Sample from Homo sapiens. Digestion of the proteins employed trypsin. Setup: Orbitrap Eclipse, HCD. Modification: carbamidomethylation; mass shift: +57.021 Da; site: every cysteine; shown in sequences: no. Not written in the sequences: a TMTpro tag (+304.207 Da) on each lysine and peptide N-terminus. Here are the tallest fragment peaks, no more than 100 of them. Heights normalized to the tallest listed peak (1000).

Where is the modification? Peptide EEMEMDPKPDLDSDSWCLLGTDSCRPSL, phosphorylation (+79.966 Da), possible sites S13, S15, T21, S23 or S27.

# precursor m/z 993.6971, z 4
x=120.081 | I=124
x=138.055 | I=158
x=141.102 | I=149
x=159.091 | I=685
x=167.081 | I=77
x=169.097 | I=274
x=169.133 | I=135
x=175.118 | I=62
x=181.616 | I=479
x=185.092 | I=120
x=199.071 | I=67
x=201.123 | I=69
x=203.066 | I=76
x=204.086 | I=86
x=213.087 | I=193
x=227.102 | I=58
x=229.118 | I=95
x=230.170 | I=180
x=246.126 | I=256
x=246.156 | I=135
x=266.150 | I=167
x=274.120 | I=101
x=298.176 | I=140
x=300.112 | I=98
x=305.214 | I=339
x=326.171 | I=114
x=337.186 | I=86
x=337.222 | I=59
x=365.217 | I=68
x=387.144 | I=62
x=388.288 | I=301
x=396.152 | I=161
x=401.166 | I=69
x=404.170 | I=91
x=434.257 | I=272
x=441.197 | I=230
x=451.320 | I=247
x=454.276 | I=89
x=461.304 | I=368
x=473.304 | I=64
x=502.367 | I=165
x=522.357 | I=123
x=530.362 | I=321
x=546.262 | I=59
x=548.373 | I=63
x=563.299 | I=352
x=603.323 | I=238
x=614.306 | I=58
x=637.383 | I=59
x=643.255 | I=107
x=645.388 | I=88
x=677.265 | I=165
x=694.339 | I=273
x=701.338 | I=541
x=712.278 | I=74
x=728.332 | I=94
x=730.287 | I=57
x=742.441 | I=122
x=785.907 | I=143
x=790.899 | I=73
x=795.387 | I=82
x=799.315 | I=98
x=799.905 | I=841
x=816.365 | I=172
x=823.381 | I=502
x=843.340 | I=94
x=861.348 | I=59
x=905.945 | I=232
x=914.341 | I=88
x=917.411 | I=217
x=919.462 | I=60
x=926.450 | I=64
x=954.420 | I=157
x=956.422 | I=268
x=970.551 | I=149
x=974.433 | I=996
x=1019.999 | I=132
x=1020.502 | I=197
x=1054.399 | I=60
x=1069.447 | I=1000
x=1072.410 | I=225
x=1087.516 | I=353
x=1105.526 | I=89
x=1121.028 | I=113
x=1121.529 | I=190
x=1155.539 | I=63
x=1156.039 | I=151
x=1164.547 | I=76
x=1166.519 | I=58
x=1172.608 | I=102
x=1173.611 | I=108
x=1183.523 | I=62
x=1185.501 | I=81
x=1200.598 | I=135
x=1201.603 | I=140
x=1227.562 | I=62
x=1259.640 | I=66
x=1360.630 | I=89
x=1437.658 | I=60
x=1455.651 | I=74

Site = S27; peptide = EEMEMDPKPDLDSDSWCLLGTDSCRPS(+79.97)L. Evidence: y3 at 396.152 and y5 at 712.278. Fits S27. Does not fit S23. Putting the modification on S27 matches y3 at 396.152, y6 at 799.315 and y7 at 914.341; putting it on T21 does not. Modification at S27 explains y3 at 396.152, y6 at 799.315 and y9 at 1072.410; modification at S15 does not.

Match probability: 0.99
Annotation: 159.091 imm. W, 185.092 internal-DP-CO, 201.123 y2-H3PO4, 203.066 internal-DS, 213.087 internal-DP, 229.118 internal-DL, 274.120 internal-SW, 298.176 y3-H3PO4, 305.214 whole tag, 326.171 internal-PDL, 396.152 y3, 404.170 internal-SCR, 434.257 b1, 441.197 internal-PDLD, 454.276 y4-H3PO4, 502.367 internal-PK-CO, 530.362 internal-PK, 563.299 b2, 614.306 y5-H3PO4, 643.255 internal-PDLDSD, 645.388 internal-DPK, 694.339 b3, 701.338 y6-H3PO4, 712.278 y5, 742.441 internal-DPKP, 790.899 b8-H2O^2+, 795.387 a4, 799.315 y6, 799.905 b8^2+, 816.365 y7-H3PO4, 823.381 b4, 905.945 b10^2+, 914.341 y7, 917.411 y8-H3PO4, 954.420 b5, 970.551 internal-PKPDLD, 974.433 y9-H3PO4, 1019.999 b12^2+, 1020.502 b12^2+ isotope, 1054.399 y9-H2O, 1069.447 b6, 1072.410 y9, 1087.516 y10-H3PO4, 1121.028 b14^2+, 1121.529 b14^2+ isotope, 1155.539 b15-H2O^2+, 1156.039 b15-NH3^2+, 1164.547 b15^2+, 1185.501 y10, 1200.598 y11-H3PO4, 1201.603 y11-H3PO4 isotope, 1360.630 y12-H3PO4